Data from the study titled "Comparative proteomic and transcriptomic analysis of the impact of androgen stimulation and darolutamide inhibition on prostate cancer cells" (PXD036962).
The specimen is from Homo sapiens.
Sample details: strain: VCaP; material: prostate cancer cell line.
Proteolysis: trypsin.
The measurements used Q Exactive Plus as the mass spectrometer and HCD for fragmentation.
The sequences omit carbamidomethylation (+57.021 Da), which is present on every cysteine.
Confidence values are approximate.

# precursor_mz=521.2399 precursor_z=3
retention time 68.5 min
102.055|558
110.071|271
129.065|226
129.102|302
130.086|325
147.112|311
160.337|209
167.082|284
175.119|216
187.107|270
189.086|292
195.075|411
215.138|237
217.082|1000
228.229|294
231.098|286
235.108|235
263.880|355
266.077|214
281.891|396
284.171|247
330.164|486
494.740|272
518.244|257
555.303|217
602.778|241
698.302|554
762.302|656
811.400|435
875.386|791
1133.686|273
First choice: EEVSEILDEM[Oxidation]SHK (0.99)
Modifications: oxidation on M10; Molecular formula: C64H104N16O27S; Theoretical neutral mass: 1560.6978 Da; Mass error: +0.1 ppm; Share of listed intensity explained: 59%; Backbone bonds with an ion: 7 of 12; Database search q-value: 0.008; Observed mass: 1560.698 Da
Matched peaks: y1 (147.112), y2 (284.171), y4 (518.244), y6 (762.302), y7 (875.386), y8(2+) (494.740), y10(2+) (602.778), y1-H2O (129.102), y1-NH3 (130.086), a1 (102.055), a2 (231.098), a3 (330.164), int. VS (187.107), int. SE-CO (189.086), int. SE (217.082), immonium H (110.071)